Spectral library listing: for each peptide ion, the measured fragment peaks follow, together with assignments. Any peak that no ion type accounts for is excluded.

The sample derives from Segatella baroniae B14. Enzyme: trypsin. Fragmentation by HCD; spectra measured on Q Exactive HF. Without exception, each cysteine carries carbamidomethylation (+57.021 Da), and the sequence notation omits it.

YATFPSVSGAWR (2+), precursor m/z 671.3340
(120.081) 12 = immonium F
(136.076) 50 = immonium Y
(173.092) 3 = int(AT)
(175.119) 7 = y1
(185.092) 3 = int(PS)
(207.113) 16 = a2
(235.107) 24 = b2
(318.144) 28 = b3-H2O
(336.155) 19 = b3
(430.224) 18 = y8++
(465.215) 3 = b4-H2O
(489.257) 4 = y4
(576.290) 11 = y5
(675.357) 6 = y6
(762.389) 13 = y7
(841.432) 4 = y8-H2O
(842.420) 3 = y8-NH3
(859.441) 100 = y8
(1006.513) 11 = y9
(1107.557) 11 = y10
Certainty: 0.99

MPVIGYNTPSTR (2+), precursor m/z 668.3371
(104.053) 19 = immonium M
(136.075) 11 = immonium Y
(169.133) 26 = int(PV-CO)
(175.119) 6 = y1
(197.128) 36 = int(PV)
(201.105) 13 = a2
(229.100) 17 = b2
(310.158) 7 = b3-H2O
(310.212) 13 = int(PVI)
(328.168) 81 = b3
(367.234) 5 = int(PVIG)
(413.257) 9 = a4
(441.252) 8 = b4
(443.223) 6 = y4-NH3
(460.251) 16 = y4
(561.298) 8 = y5
(602.819) 16 = y11++
(675.340) 21 = y6
(838.404) 19 = y7
(895.425) 100 = y8
(1008.509) 70 = y9
(1107.577) 26 = y10
(1204.632) 10 = y11
Certainty: 0.99

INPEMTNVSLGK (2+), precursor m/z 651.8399
(129.103) 28 = y1-H2O
(130.087) 11 = y1-NH3
(143.118) 17 = int(LG-CO)
(147.113) 19 = y1
(171.113) 17 = int(LG)
(199.108) 30 = int(PE-CO)
(200.140) 10 = a2
(204.135) 29 = y2
(211.108) 17 = b2-NH3
(227.103) 41 = int(PE)
(228.134) 34 = b2
(317.219) 10 = y3
(358.142) 9 = int(PEM)
(404.252) 24 = y4
(529.273) 12 = y10-H2O++
(538.277) 100 = y10++
(617.366) 14 = y6
(672.302) 13 = int(PEMTNV)
(718.411) 30 = y7
(849.453) 55 = y8
(969.435) 9 = b9-NH3
(978.493) 28 = y9
(1075.545) 66 = y10
Certainty: 0.99